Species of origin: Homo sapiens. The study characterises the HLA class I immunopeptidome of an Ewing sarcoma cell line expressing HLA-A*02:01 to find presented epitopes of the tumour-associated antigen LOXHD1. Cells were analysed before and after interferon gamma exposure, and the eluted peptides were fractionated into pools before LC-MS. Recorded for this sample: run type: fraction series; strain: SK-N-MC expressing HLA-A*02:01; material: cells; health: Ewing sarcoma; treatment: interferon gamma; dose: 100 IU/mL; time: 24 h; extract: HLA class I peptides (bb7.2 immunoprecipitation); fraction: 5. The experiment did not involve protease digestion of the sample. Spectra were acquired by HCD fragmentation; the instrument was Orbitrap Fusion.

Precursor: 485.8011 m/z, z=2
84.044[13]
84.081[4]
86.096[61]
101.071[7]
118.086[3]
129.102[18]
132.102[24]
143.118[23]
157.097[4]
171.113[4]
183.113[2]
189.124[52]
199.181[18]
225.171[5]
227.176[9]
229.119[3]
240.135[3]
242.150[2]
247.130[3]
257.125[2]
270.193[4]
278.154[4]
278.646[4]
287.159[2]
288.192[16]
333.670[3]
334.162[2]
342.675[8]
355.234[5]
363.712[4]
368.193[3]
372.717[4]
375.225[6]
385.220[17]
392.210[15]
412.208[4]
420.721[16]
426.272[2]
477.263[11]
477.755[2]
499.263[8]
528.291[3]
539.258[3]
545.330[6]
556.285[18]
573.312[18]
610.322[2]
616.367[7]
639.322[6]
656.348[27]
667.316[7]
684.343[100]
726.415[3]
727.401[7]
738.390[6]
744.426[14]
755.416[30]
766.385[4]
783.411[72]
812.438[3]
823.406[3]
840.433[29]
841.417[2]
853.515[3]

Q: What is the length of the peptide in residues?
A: 9 residues.

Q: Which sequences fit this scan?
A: IIQAGIKEV
Reliability: 0.99

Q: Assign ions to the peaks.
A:
* 118.086 = y1
* 247.130 = y2
* 375.225 = y3
* 545.330 = y5
* 616.367 = y6
* 744.426 = y7
* 372.717 = y7 2+
* 227.176 = b2
* 355.234 = b3
* 426.272 = b4
* 853.515 = b8
* 229.119 = y2-H2O
* 726.415 = y7-H2O
* 727.401 = y7-NH3
* 363.712 = y7-H2O 2+
* 199.181 = a2
* 242.150 = internal AGI
* 257.125 = internal QAG
* 84.044 = immonium E-H2O
* 84.081 = immonium K-NH3
* 86.096 = immonium L/I
* 101.071 = immonium Q
Probable co-eluting peptide: RLDNGQVGL (2+), giving y1 132.102, y2 189.124, b2 270.193, y3 288.192, b3 385.220, b4 499.263, b5 556.285, b6 684.343, b7 783.411, b8 840.433